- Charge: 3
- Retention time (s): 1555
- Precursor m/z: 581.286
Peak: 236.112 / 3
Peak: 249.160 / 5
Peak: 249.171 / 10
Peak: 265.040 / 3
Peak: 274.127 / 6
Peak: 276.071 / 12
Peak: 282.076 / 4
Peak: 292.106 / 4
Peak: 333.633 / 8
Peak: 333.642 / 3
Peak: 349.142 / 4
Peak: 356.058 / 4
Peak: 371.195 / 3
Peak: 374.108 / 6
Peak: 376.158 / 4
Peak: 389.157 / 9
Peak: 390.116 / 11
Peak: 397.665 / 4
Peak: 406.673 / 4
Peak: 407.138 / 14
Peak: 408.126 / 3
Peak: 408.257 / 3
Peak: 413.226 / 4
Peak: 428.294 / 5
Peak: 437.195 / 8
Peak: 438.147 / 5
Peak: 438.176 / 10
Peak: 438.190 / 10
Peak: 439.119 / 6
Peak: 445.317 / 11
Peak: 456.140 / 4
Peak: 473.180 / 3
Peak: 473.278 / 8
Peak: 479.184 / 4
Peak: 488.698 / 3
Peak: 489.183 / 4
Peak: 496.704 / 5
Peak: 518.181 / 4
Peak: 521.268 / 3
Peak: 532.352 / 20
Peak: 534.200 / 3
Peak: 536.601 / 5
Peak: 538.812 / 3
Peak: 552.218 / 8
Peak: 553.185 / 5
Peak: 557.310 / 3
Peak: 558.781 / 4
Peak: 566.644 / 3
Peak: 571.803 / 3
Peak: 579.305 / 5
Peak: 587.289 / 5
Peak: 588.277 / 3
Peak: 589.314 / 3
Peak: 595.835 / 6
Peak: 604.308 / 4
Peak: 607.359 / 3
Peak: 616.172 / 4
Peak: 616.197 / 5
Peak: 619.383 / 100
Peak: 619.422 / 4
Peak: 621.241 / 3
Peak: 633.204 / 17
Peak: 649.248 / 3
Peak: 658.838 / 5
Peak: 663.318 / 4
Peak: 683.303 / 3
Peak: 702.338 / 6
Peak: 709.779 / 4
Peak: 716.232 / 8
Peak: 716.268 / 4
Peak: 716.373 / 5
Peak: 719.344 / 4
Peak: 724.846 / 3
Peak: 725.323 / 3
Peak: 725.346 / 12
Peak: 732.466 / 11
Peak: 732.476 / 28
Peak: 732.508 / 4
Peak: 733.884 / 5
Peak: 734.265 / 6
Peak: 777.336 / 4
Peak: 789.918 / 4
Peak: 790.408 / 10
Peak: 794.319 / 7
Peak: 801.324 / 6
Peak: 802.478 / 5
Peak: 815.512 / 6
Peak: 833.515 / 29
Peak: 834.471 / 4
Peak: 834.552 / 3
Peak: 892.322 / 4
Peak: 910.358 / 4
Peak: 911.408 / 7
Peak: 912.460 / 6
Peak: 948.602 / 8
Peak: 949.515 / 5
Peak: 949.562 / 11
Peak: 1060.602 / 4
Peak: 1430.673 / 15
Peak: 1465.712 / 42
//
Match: YIC[+57.0215]DNQDTISSK[+57.0215]LK
Match confidence: 65%
Other contenders: YIC[+57.0215]DNQDTISSKLK[+57.0215], 5%
Observed mass: 1740.836 Da
Fragment matches (best match): 445.317 (y3), 532.352 (y4), 619.383 (y5), 732.466 (y6), 833.515 (y7), 538.812 (y9++), 595.835 (y10++), 1465.712 (y12), 437.195 (b3), 552.218 (b4), 794.319 (b6), 428.294 (y3-NH3), 815.512 (y7-H2O), 408.257 (y7-H2O++), 724.846 (y12-NH3++), 534.200 (b4-H2O), 892.322 (b7-NH3), 249.160 (a2), 473.278 (internal ISSK[+57.0215])

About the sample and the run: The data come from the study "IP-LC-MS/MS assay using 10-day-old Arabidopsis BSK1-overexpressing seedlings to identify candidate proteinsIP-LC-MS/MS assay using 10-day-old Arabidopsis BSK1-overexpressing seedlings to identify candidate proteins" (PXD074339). Sample origin: Arabidopsis thaliana. Sample details: material: seedlings; time: 10 days; extract: anti-GFP immunoprecipitation. Enzymatic digestion was performed using trypsin. Measured on timsTOF Pro (CID).